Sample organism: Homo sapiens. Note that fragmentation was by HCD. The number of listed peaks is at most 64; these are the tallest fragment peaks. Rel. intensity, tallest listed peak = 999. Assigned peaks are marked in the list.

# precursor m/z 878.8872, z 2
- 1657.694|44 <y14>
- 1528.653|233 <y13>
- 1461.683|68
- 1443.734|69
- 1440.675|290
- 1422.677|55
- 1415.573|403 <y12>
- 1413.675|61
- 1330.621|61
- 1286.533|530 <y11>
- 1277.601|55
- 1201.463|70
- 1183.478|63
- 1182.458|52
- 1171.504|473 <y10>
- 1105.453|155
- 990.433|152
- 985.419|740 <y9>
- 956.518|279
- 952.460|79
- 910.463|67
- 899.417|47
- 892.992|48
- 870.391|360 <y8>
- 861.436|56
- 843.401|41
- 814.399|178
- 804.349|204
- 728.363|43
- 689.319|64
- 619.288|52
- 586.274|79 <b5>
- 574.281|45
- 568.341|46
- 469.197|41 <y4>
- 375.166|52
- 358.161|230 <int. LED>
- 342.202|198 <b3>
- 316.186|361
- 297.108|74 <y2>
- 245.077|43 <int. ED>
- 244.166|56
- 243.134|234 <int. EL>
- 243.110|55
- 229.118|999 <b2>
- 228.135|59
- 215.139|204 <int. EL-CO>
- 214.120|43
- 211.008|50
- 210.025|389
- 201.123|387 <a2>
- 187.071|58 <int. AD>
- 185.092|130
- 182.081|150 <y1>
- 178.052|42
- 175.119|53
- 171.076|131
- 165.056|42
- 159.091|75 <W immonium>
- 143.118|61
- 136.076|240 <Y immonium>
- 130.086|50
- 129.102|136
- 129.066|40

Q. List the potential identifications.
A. VELEDWN(deam)GRTSTADY
Posterior probability: 99%

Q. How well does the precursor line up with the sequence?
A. The calculated m/z is 878.8867, so the error is +0.6 ppm.

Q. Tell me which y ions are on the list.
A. y1, y2, y4, y8, y9, y10, y11, y12, y13 and y14.

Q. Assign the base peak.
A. m/z 229.118 = b2; the first 2 residues (VE), charge 1+.

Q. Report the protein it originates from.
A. Fibrinogen gamma chain (FGG, P02679), residues 274 to 288.